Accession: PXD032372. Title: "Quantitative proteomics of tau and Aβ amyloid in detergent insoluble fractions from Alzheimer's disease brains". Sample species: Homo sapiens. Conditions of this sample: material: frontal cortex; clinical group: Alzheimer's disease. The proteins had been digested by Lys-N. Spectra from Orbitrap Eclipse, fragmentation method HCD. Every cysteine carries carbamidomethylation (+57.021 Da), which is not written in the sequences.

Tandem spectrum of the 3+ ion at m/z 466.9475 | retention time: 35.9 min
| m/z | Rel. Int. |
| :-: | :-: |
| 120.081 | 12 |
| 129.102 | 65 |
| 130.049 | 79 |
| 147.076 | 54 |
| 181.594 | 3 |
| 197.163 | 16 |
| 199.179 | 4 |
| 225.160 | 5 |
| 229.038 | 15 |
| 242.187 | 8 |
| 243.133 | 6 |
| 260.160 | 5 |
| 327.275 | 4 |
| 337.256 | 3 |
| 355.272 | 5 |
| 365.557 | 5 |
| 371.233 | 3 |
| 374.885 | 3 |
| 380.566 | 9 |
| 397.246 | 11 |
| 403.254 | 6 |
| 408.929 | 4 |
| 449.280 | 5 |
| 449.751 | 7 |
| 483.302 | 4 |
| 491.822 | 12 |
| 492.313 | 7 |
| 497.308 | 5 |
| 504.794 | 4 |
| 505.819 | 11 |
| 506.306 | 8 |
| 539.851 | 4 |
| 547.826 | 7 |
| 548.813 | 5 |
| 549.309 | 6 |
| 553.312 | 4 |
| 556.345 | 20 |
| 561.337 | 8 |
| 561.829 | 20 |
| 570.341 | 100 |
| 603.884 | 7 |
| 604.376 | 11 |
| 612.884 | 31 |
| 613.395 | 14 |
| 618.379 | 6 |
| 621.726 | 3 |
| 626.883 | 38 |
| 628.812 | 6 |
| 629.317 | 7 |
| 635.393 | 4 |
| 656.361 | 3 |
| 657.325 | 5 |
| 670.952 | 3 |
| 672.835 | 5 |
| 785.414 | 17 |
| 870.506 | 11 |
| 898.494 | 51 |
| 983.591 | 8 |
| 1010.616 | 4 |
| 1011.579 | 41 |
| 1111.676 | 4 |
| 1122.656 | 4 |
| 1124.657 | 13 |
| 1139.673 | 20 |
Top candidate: KIIKERELELQ
Chance of being right: 0.99
Formula: C62H111N17O19; Theoretical neutral mass: 1397.8242 Da; Precursor mass error: -2.5 ppm; Bonds covered: 6 of 10; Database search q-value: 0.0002; Protein's organism: Homo sapiens; Precursor neutral mass: 1397.821 Da; Order not shown by the fragments: K1-I2, K4-E7
Matched peaks: 130.049 -> y1-NH3, 147.076 -> y1, 225.160 -> b2-NH3, 242.187 -> b2, 243.133 -> y2-NH3, 260.160 -> y2, 327.275 -> a3, 337.256 -> b3-H2O, 355.272 -> b3, 449.280 -> b7++, 497.308 -> b8-NH3++, 505.819 -> b8++, 561.337 -> b9-H2O++, 561.829 -> b9-NH3++, 570.341 -> b9++, 626.883 -> b10++, 1111.676 -> a9, 1122.656 -> b9-NH3, 1139.673 -> b9